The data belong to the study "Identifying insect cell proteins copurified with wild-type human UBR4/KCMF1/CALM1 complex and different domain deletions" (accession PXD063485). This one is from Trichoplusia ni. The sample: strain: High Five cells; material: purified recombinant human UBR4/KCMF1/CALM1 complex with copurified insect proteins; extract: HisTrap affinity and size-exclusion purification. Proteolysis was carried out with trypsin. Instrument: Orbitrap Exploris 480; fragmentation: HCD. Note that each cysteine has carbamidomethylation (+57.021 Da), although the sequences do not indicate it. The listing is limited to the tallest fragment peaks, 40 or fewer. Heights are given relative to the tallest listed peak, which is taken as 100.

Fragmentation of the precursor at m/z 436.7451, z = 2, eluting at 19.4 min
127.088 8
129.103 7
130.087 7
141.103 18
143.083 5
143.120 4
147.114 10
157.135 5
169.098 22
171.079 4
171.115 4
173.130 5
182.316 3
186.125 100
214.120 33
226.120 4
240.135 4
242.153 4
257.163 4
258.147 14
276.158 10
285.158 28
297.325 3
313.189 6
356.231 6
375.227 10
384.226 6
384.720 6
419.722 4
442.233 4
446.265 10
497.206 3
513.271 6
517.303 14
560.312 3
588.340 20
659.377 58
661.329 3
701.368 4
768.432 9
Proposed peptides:
1) NVAAAAVEK, probability 99%
Molecular formula: C37H65N11O13 | Calculated mass: 871.4763 Da | Error: -0.8 ppm | Share of listed intensity explained: 73% | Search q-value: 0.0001 | Protein match: Perilipin-4-like isoform X1 (LOC113502218, A0A7E5WFK9) | Taxon: Trichoplusia ni | Neutral mass: 871.476 Da | Residues the ladder does not order: N1-V2
Identified fragments: 147.114 (y_1) | 276.158 (y_2) | 375.227 (y_3) | 446.265 (y_4) | 517.303 (y_5) | 588.340 (y_6) | 659.377 (y_7) | 214.120 (b_2) | 285.158 (b_3) | 129.103 (y_1-H2O) | 130.087 (y_1-NH3) | 258.147 (y_2-H2O) | 186.125 (a_2) | 257.163 (a_3) | 143.083 (internal AA) | 143.120 (internal VA-CO) | 171.115 (internal VA) | 242.153 (internal VAA) | 313.189 (internal VAAA)